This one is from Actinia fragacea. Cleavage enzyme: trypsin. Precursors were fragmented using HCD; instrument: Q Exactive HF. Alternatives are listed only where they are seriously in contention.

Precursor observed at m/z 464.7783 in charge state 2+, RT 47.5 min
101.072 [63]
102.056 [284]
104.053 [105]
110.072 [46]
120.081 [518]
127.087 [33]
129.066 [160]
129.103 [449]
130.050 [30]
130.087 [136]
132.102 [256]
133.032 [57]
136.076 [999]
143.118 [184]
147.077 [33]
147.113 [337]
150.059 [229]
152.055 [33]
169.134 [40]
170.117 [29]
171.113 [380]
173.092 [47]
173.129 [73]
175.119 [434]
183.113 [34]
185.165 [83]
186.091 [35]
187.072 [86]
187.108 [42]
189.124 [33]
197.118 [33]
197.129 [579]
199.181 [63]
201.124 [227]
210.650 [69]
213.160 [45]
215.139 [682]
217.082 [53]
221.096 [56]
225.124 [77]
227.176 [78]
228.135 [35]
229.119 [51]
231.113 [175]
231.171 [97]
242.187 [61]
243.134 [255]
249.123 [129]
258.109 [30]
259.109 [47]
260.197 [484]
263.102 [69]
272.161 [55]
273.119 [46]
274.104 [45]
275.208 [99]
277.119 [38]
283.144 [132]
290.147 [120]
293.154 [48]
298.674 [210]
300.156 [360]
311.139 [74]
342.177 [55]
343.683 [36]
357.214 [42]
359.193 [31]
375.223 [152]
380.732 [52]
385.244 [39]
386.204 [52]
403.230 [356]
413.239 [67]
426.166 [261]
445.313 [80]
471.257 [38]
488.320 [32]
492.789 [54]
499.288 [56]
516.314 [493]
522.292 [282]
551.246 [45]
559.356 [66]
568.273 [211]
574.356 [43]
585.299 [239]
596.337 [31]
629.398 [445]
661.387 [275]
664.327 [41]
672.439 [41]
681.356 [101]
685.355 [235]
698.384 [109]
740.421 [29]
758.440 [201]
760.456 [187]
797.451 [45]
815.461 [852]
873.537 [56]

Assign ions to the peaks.
y(1) = 175.12, y(2) = 290.15, y(3) = 403.23, y(4) = 516.31, y(5) = 629.40, y(6) = 758.44, y(7) = 815.46, b(2) = 171.11, b(3) = 300.16, b(4) = 413.24, y(2)-NH3 = 273.12, y(3)-NH3 = 386.20, y(4)-NH3 = 499.29, y(7)-H2O = 797.45, a(2) = 143.12, a(3) = 272.16, a(4) = 385.24, Imm-E = 102.06

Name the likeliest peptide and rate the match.
- LGELLLDR (confidence 0.99)

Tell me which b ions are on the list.
b2, b3 and b4.

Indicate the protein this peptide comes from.
Calcium-binding protein 39-like (LOC116294103, A0A6P8HMB5, Actinia tenebrosa), residues 232 to 239.